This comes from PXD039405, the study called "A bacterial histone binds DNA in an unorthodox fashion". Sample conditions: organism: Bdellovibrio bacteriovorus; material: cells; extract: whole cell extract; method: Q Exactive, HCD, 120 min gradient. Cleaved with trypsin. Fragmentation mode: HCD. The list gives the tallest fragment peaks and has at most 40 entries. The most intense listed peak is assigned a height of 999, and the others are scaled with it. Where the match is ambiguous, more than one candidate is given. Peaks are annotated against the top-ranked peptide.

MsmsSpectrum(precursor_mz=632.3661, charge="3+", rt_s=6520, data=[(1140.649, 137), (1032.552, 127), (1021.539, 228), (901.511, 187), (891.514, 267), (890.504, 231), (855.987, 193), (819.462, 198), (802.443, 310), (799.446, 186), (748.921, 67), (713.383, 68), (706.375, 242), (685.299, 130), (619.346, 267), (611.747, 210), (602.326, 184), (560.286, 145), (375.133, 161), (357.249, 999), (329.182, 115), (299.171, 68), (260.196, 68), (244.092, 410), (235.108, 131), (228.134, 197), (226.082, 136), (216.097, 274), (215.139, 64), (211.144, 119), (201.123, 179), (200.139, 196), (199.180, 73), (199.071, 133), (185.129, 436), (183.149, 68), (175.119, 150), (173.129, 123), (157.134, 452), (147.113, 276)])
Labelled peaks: 147.113 [y1+ +K], 260.196 [y2+ +L], 357.249 [y3+ +P], 1140.649 [y10+], 748.921 [y13++ +NLE], 799.446 [y14++ +T], 855.987 [y15++ +L], 891.514 [y16++ +A], 185.129 [b2+ +LA], 157.134 [a2+], 329.182 [internal-LTN]
First choice: LALTNLEAKEENLVPLK
ID confidence: secure
Molecular formula: C85H147N21O27; Bonds covered: 8 of 16; Precursor neutral mass: 1894.076 Da; Order taken from the database: N5-E7, A8-V14